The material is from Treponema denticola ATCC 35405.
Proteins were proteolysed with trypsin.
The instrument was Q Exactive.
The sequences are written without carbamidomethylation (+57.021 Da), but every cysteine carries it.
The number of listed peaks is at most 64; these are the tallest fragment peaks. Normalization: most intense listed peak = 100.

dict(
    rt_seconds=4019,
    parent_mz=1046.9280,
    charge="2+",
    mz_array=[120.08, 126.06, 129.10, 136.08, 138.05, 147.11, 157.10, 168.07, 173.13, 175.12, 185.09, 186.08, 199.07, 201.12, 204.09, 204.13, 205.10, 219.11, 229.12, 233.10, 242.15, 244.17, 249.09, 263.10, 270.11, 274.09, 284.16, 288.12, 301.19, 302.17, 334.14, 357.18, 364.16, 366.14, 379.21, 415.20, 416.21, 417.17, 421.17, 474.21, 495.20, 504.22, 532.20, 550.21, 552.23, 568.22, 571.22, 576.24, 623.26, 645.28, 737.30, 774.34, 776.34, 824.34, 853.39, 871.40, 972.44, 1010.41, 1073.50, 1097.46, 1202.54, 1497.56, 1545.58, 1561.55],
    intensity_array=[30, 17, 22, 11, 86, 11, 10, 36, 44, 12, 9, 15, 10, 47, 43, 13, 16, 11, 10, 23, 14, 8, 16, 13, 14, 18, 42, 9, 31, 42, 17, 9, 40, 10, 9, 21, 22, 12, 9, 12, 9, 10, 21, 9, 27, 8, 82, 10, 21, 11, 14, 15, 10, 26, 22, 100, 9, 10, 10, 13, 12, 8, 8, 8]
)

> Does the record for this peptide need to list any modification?
Yes. To report: oxidation on M9.

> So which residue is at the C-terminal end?
Lysine, written K.

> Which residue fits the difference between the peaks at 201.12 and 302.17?
The difference is 101.05, which corresponds to threonine (T), residue mass 101.05.

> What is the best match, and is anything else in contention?
TVTMVSDDM[+15.9949]SWSNAGMCGK
P(correct): 0.99

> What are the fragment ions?
- 129.10: y1-H2O+
- 147.11: y1+
- 173.13: a2+
- 201.12: b2+
- 204.13: y2+
- 284.16: b3-H2O+
- 302.17: b3+
- 364.16: y3+
- 415.20: b4-H2O+
- 495.20: y4+
- 552.23: y5+
- 623.26: y6+
- 737.30: y7+
- 824.34: y8+
- 1010.41: y9+
- 1097.46: y10+
- 1561.55: y14+

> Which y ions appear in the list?
y1, y2, y3, y4, y5, y6, y7, y8, y9, y10 and y14.

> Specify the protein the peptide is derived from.
TldD/PmbA family protein (TDE_1293, Q73N62), residues 419 to 437.